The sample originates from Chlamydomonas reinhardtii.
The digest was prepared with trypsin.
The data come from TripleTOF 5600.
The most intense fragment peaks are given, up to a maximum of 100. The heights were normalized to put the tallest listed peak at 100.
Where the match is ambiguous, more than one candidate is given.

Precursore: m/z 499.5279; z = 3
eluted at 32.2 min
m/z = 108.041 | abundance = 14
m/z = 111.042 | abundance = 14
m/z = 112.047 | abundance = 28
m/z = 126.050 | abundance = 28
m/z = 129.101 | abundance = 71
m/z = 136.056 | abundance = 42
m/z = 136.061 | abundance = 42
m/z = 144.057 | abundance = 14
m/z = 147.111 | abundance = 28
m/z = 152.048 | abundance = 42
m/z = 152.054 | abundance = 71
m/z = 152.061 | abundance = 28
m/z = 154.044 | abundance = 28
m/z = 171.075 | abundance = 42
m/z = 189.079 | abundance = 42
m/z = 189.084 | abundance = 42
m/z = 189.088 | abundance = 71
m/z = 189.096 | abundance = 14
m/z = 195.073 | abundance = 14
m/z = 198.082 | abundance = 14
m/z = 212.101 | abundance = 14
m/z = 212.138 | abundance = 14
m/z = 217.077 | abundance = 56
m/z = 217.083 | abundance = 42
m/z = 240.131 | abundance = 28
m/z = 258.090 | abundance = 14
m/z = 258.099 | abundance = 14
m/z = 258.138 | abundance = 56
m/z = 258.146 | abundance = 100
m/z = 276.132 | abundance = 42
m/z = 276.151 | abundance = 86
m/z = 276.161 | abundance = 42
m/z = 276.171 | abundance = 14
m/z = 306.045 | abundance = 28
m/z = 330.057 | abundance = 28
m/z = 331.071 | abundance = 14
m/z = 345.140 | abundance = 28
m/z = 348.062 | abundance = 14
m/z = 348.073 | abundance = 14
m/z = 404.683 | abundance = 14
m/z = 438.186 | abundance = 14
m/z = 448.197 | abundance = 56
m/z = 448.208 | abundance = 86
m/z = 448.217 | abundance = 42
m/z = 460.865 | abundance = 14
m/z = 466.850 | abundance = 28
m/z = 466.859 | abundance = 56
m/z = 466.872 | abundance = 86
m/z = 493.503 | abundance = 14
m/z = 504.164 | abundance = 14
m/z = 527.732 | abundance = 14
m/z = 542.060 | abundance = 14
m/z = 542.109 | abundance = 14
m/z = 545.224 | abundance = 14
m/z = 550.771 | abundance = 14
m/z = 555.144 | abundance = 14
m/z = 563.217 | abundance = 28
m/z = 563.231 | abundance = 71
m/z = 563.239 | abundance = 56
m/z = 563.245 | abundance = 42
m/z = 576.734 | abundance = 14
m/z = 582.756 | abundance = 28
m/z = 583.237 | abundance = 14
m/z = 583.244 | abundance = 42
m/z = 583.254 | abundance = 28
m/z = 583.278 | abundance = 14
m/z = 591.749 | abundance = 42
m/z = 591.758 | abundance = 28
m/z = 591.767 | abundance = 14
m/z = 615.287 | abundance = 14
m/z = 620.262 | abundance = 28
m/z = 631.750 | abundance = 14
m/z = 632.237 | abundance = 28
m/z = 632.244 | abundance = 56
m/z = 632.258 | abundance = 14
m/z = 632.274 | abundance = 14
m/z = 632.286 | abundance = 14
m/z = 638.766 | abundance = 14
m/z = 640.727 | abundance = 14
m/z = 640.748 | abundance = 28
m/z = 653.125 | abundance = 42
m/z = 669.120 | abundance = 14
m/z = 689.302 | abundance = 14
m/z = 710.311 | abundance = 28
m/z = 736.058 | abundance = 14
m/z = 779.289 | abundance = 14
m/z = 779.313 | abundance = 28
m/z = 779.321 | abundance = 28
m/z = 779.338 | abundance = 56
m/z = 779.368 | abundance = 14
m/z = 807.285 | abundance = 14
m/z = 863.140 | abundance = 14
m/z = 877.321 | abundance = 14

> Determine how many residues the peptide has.
Its length is 12 residues.

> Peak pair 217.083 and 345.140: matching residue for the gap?
Spacing 128.057 -> glutamine (Q), residue mass 128.059.

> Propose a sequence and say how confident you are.
SEQM(+15.99)KS(+79.97)FDGDEK (confidence 99%)

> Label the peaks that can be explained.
[(258.146, "y2-H2O"), (276.151, "y2"), (448.208, "y4"), (466.872, "p-H3PO4³⁺"), (129.101, "y1-H2O"), (189.088, "a2"), (563.231, "y5"), (217.083, "b2"), (147.111, "y1"), (345.140, "b3"), (591.758, "y10-H3PO4²⁺"), (620.262, "b5"), (632.237, "y10-NH3²⁺"), (640.748, "y10²⁺"), (710.311, "y6"), (779.321, "y7-H3PO4"), (527.732, "y9-H3PO4²⁺"), (545.224, "y5-H2O"), (631.750, "y10-H2O²⁺"), (632.258, "y10-H2O²⁺ isotope"), (689.302, "b6-H3PO4")]

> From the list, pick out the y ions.
y1, y2, y4, y5, y6 and y10.

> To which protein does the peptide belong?
Magnesium-protoporphyrin IX methyltransferase C-terminal domain-containing protein (CHLRE_12g498550v5, A8JGJ6), residues 87 to 98.